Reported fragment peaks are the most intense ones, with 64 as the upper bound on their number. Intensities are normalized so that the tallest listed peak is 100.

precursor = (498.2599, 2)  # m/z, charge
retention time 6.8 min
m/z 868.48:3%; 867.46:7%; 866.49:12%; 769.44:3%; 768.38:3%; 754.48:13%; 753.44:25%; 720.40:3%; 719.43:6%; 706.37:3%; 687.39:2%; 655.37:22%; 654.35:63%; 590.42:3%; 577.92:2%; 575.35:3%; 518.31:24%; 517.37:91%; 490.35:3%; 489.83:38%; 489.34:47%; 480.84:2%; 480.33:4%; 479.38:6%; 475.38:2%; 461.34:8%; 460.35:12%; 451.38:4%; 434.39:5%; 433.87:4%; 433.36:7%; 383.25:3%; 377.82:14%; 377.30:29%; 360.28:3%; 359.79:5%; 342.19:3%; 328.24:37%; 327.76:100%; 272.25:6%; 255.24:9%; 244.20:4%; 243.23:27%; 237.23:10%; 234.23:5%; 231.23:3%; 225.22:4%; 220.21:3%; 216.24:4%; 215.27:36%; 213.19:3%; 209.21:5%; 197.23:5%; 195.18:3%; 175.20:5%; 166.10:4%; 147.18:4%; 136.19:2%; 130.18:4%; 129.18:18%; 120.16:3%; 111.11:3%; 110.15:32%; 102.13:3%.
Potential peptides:
#1 EIVHGGMPR [99%]
Formula: C42H70N14O12S
Monoisotopic mass: 994.5018 Da
Precursor error: +3.4 ppm
Explained intensity: 68%
Backbone bonds with an ion: 7 of 8
Protein's organism: Nitrosopumilus maritimus
Neutral mass: 994.505 Da
Assignments: 175.20: y1; 272.25: y2; 460.35: y4; 517.37: y5; 654.35: y6; 327.76: y6 2+; 753.44: y7; 377.30: y7 2+; 866.49: y8; 243.23: b2; 342.19: b3; 479.38: b4; 255.24: y2-NH3; 225.22: b2-H2O; 575.35: b6-H2O; 706.37: b7-H2O; 102.13: a1; 215.27: a2; 451.38: a4; 489.34: p-H2O 2+; 110.15: immonium H; 655.37: y6 iso1; 754.48: y7 iso1; 867.46: y8 iso1

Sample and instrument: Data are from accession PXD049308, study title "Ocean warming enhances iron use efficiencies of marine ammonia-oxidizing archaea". This sample is of Nitrosopumilus maritimus SCM1 origin. Recorded for this sample: strain: SCM1; material: whole cells; medium: trace metal clean medium with 1 mM ammonia. The digest was prepared with trypsin. Run on Orbitrap Fusion. Fragment m/z values are accurate only to about 0.5.